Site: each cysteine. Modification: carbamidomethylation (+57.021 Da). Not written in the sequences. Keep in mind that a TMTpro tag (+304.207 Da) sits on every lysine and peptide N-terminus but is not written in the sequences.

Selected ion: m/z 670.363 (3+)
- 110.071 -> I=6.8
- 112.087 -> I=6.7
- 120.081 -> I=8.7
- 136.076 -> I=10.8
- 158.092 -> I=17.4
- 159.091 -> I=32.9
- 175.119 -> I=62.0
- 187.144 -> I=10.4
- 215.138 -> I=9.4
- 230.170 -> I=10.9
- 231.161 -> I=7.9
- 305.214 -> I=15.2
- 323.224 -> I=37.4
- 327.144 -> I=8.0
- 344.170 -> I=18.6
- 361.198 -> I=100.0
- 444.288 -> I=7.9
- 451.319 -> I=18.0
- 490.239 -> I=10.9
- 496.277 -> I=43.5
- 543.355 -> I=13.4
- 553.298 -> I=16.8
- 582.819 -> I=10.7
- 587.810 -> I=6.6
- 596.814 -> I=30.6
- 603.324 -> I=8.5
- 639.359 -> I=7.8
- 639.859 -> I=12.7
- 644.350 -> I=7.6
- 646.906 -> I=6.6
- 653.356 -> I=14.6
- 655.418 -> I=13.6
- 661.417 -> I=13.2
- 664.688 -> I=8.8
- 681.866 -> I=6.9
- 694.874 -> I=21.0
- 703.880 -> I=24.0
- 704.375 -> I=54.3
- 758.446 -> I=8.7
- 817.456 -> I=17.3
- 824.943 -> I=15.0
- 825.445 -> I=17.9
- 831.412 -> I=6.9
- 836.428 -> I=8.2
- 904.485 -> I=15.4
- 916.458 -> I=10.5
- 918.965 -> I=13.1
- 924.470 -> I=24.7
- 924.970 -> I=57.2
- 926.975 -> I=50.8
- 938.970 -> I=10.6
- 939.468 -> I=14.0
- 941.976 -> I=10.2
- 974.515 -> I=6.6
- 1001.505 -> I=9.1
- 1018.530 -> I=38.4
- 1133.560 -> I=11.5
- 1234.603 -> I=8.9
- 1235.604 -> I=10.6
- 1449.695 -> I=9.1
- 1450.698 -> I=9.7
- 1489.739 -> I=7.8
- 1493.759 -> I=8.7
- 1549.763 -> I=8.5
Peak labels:
y1	175.119
y2	361.198
y3	490.239
y4	603.324
y5	704.375
y6	817.456
y7	904.485
y8	1018.530
y9	1133.560
y10	1234.603
y12	1449.695
b1²⁺	231.161
b6²⁺	496.277
b7²⁺	553.298
b8²⁺	596.814
b9²⁺	653.356
b10²⁺	703.880
b12²⁺	824.943
y1-NH3	158.092
y2-NH3	344.170
y8-NH3	1001.505
b2-NH3	543.355
b4-NH3	758.446
b6-NH3	974.515
b8-H2O²⁺	587.810
b9-H2O²⁺	644.350
b10-H2O²⁺	694.874
p-NH3³⁺	664.688
internal-IT-CO	187.144
internal-IT	215.138
immonium R-NH3	112.087
immonium W	159.091
whole tag	305.214
b12²⁺ M+1	825.445
y10 M+1	1235.604
y12 M+1	1450.698
Putative IDs:
  RVSQTDNSITLEWR (0.99)
Chemical formula: C80[13C]7H142N24[15N]2O28 | Bond coverage: 12 of 13 | Source protein: Tenascin (TNC, P24821) | Position in protein: 901-914 | Taxon: Homo sapiens | Residues the ladder does not order: S3-Q4

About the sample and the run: Organism: Homo sapiens. Proteins were proteolysed with trypsin. The measurements used Orbitrap Exploris 480 as the mass spectrometer and HCD for fragmentation.